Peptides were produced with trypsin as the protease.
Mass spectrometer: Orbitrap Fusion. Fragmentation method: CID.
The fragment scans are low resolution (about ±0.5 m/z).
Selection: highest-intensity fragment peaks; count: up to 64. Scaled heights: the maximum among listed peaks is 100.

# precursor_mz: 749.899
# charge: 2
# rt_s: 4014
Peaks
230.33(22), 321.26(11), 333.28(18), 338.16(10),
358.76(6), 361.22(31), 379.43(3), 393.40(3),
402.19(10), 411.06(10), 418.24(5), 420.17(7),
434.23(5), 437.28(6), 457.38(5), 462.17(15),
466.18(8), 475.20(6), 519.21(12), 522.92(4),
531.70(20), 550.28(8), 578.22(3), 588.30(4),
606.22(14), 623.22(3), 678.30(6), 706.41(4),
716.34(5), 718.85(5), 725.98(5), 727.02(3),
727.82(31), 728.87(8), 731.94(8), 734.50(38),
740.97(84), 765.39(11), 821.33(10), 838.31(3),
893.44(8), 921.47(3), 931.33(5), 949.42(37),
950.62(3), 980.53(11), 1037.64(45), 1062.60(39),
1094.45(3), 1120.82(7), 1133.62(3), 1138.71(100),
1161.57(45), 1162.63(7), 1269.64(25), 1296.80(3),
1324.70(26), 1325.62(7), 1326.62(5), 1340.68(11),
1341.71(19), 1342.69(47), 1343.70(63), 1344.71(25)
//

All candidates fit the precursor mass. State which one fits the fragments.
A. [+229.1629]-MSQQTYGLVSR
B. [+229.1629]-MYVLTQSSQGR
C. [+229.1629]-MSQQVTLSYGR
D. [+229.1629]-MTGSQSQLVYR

[+229.1629]-MTGSQSQLVYR, labeled D. Ion matches (b and y): 5 for A, 4 for B, 4 for C and 19 for D.

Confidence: 99%
Ions assigned: 338.16 y2; 437.28 y3; 550.28 y4; 678.30 y5; 765.39 y6; 893.44 y7; 980.53 y8; 1037.64 y9; 1138.71 y10; 361.22 b1; 462.17 b2; 519.21 b3; 606.22 b4; 734.50 b5; 821.33 b6; 949.42 b7; 1062.60 b8; 1161.57 b9; 1324.70 b10; 321.26 y2-17; 420.17 y3-17; 588.30 b4-18; 716.34 b5-18; 931.33 b7-18; 333.28 a1; 434.23 a2; 578.22 a4; 706.41 a5; 921.47 a7; 1133.62 a9; 740.97 precursor-18^2; 1162.63 b9 13C; 1325.62 b10 13C